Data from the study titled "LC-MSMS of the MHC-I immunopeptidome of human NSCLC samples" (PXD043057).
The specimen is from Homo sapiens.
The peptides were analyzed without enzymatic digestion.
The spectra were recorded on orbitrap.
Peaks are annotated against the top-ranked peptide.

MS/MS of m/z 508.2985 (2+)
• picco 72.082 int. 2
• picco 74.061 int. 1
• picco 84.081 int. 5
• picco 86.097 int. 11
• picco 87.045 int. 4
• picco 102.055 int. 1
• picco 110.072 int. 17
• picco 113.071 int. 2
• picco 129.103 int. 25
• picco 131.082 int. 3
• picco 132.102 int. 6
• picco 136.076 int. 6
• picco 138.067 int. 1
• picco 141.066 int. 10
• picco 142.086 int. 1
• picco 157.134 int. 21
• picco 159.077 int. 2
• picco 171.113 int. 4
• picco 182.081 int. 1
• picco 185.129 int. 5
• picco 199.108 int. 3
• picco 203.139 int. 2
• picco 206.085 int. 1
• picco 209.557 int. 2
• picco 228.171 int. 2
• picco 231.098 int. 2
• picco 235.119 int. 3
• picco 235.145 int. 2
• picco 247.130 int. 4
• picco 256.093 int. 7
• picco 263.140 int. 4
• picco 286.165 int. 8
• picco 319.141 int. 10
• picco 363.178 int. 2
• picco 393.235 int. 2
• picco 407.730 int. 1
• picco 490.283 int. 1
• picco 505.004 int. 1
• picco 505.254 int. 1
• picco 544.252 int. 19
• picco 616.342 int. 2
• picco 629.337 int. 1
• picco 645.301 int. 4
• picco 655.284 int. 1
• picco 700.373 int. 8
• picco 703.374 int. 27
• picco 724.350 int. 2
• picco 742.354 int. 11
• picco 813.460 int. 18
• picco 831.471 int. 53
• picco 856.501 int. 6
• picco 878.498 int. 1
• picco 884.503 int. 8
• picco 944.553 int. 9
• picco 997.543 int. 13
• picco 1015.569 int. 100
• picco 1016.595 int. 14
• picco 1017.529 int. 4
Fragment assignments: y1 at 132.102, y2 at 203.139, y5 at 616.342, y6 at 703.374, y7 at 831.471, y8 at 944.553, b2 at 185.129, b7 at 813.460, b8 at 884.503, y7-17^2 at 407.730, a2 at 157.134, a8 at 856.501, immonium K-17 at 84.081, immonium L/I at 86.097, immonium E at 102.055
ID: ALKSRQEAL [high]
PTMs: none
Molecular formula: C43H78N14O14
Monoisotopic mass: 1014.5822 Da
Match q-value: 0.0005
From protein: FERM domain-containing protein 4A (FRMD4A, Q9P2Q2)
Order not shown by the fragments: R5-E7